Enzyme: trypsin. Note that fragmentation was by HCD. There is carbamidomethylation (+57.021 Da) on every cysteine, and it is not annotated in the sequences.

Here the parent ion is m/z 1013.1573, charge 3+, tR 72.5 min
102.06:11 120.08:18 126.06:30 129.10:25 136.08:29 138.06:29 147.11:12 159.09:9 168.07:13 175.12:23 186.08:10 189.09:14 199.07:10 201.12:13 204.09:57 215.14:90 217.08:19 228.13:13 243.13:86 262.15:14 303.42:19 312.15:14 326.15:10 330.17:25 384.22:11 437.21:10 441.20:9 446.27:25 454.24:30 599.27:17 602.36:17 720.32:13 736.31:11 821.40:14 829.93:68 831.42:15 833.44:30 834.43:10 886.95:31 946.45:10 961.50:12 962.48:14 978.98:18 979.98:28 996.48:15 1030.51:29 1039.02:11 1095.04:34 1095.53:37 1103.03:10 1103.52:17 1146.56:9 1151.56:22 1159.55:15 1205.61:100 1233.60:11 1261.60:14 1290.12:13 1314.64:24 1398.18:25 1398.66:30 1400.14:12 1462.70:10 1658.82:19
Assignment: not identified